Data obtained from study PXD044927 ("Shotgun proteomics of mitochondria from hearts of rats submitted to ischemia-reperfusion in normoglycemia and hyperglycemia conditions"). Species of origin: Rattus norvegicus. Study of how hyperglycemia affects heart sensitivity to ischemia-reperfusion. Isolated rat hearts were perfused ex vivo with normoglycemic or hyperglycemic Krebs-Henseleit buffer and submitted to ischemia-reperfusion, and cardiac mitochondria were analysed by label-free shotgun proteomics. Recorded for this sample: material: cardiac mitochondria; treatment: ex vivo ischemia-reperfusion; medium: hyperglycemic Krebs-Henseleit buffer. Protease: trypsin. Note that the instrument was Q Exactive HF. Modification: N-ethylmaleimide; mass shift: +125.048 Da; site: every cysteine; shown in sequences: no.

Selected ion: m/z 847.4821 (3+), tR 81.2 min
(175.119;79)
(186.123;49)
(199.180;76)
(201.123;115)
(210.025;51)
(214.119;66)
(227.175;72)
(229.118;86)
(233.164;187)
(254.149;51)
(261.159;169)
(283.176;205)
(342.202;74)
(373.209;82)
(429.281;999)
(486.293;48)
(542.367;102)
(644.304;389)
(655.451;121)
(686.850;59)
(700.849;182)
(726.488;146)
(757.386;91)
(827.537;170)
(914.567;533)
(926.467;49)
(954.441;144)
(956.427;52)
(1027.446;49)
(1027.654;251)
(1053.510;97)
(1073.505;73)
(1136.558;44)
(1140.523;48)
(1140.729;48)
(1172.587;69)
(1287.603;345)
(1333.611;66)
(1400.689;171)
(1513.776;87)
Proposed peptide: LFAQQCKEVDILISTALIPGKK - 0.90
Modified residues: only the fixed ones; Molecular formula: C116H194N28O33S; Theoretical neutral mass: 2539.4084 Da; Bond coverage: 12 of 21; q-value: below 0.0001; Protein: proton-translocating NAD(P)(+) transhydrogenase (Nnt, A0A8I6A0P0); Precursor neutral mass: 2539.424 Da; Residues whose order the peaks leave open: L1-F2, A3-E8, P19-K22
Assignments: {"y4+": 429.28, "y5+ +I": 542.37, "y6+ +L": 655.45, "y7+ +A": 726.49, "y8+ +T": 827.54, "y9+ +S": 914.57, "y10+ +I": 1027.65, "y11+ +L": 1140.73, "b2+ +LF": 261.16, "b8+": 1073.51, "b9+ +V": 1172.59, "b10+ +D": 1287.60, "b10++": 644.30, "b11+ +I": 1400.69, "b11++": 700.85, "b12+ +L": 1513.78, "b12++": 757.39, "b7-H2O+": 926.47, "a2+": 233.16, "int. GK": 186.12, "int. IL-CO": 199.18, "int. IS": 201.12, "int. IL": 227.18, "int. EV": 229.12, "int. PGK": 283.18, "int. DIL": 342.20, "int. ISTA": 373.21}